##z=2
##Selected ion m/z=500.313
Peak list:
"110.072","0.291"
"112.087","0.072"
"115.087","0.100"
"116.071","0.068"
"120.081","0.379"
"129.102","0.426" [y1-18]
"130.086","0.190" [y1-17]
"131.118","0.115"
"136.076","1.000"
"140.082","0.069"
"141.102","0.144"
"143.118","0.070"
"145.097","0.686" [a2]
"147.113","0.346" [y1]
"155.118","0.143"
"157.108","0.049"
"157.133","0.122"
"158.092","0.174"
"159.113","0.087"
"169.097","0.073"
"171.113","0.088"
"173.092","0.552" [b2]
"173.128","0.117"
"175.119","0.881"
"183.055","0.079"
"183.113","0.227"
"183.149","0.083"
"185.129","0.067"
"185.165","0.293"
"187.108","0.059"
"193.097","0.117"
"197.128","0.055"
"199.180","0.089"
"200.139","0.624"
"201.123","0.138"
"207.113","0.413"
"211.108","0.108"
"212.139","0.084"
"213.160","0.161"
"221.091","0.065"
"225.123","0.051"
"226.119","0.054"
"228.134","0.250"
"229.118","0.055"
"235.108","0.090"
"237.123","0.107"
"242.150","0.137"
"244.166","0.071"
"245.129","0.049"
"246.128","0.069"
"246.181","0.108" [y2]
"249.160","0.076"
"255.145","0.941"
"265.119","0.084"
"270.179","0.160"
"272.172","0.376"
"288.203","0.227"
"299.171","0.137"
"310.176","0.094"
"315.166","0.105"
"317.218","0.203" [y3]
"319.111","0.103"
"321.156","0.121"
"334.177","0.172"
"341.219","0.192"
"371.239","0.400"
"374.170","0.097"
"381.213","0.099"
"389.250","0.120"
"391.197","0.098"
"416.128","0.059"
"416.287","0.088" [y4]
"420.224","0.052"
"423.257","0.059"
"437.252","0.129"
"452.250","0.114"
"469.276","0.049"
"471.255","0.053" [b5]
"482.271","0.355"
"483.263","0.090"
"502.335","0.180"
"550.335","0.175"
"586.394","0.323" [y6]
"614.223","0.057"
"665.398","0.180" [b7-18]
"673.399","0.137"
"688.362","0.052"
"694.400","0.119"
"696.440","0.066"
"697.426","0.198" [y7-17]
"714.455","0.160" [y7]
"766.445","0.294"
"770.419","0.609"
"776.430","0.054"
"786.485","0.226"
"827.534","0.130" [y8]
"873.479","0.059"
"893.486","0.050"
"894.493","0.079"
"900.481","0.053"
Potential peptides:
- TALQGLVAVK (confidence 0.99)
PTMs: none
Molecular formula: C45H82N12O13
Matched intensity: 20%
Observed mass: 998.611 Da
Order not shown by the fragments: T1-A2

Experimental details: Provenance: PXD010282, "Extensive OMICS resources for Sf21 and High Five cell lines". The study's record names Spodoptera frugiperda and Trichoplusia ni. Conditions of this sample: strain: Sf21; material: cells; extract: tryptic peptides, high pH reversed-phase prefractionated; method: MaxQuant Andromeda peak list, HCD FTMS. Peptides were generated by digestion with trypsin. These are deconvoluted peaks, so an ion of higher charge, the precursor included, can appear at its 1+ m/z.